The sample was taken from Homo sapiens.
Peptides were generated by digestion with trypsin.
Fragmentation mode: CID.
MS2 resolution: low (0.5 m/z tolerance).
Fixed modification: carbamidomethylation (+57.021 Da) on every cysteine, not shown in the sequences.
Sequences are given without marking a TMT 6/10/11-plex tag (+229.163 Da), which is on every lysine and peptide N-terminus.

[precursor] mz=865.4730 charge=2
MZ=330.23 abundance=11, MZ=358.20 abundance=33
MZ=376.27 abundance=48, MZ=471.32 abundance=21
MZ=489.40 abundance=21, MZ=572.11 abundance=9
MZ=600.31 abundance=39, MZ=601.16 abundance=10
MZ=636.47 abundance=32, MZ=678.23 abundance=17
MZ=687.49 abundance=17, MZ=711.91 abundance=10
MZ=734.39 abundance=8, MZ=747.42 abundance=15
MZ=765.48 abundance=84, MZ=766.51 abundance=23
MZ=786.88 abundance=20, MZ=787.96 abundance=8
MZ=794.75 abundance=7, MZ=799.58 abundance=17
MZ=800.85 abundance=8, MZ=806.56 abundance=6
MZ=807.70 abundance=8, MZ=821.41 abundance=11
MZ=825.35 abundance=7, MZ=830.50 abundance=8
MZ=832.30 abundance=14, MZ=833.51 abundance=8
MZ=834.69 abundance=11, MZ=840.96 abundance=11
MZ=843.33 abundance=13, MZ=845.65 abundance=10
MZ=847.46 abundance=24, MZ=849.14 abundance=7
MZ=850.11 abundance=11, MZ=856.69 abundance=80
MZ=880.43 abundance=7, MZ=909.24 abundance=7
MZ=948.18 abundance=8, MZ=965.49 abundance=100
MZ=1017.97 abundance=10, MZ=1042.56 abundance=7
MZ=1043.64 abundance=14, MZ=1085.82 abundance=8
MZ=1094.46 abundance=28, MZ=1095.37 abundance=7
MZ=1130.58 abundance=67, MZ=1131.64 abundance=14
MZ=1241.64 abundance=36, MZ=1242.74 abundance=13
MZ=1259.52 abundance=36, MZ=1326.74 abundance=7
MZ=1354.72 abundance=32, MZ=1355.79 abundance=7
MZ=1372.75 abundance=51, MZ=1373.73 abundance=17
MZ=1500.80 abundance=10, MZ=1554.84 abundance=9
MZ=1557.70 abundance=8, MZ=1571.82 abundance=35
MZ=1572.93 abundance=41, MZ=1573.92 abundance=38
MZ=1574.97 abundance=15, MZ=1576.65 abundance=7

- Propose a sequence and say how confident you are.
  QLESYDEFIK
ID confidence: almost certain

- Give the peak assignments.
  - y1, 376.27
- y2, 489.40
- y3, 636.47
- y4, 765.48
- y5, 880.43
- y6, 1043.64
- y7, 1130.58
- y8, 1259.52
- y9, 1372.75
- b1, 358.20
- b2, 471.32
- b3, 600.31
- b4, 687.49
- b6, 965.49
- b7, 1094.46
- b8, 1241.64
- b9, 1354.72
- y4-H2O, 747.42
- a1, 330.23
- a9, 1326.74
- precursor-H2O²⁺, 856.69
- b3 isotope, 601.16
- y4 isotope, 766.51
- b7 isotope, 1095.37
- y7 isotope, 1131.64
- b8 isotope, 1242.74
- y9 isotope, 1373.73

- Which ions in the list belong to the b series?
  b1, b2, b3, b4, b6, b7, b8 and b9.